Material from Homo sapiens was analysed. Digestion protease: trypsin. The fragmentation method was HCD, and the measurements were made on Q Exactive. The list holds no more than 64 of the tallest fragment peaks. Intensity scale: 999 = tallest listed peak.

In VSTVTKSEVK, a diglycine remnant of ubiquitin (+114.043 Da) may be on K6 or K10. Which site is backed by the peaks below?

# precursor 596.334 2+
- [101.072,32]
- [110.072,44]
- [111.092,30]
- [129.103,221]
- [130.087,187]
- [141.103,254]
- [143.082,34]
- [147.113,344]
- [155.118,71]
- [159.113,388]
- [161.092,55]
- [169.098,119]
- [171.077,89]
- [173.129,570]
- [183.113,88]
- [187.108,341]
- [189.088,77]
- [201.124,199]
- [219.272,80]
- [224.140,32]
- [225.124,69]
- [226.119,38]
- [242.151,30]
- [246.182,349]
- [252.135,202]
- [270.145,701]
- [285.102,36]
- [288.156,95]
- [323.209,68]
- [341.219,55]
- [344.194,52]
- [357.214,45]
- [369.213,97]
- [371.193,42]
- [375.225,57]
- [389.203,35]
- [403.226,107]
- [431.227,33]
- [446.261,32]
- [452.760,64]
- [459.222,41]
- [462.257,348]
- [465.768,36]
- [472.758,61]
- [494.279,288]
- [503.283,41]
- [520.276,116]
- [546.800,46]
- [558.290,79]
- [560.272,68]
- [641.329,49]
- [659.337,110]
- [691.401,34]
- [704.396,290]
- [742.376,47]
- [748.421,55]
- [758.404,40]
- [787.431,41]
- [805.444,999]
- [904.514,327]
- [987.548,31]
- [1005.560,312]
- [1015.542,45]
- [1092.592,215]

y1 at 147.113, y2 at 246.182 and y4 at 462.257 can be matched with the modification on K6, but not with it on K10. K6 carries the modification: VSTVTK[GG]SEVK.

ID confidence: near certain
Peaks accounted for:
  129.103 y1-H2O
  130.087 y1-NH3
  147.113 y1
  159.113 a2
  161.092 int ST-CO
  169.098 b2-H2O
  171.077 int ST-H2O
  173.129 int TV-CO
  183.113 int TV-H2O
  187.108 b2
  189.088 int ST
  201.124 int TV
  246.182 y2
  270.145 b3-H2O
  288.156 b3
  344.194 int TK[GG]
  357.214 y3-H2O
  369.213 b4-H2O
  375.225 y3
  389.203 int STVT
  403.226 y6^2+
  431.227 int TK[GG]S
  452.760 y7^2+
  459.222 int K[GG]SE
  462.257 y4
  494.279 y8-H2O^2+
  503.283 y8^2+
  546.800 y9^2+
  558.290 int K[GG]SEV
  560.272 int TK[GG]SE
  704.396 y5
  787.431 y6-H2O
  805.444 y6
  904.514 y7
  987.548 y8-H2O
  1005.560 y8
  1092.592 y9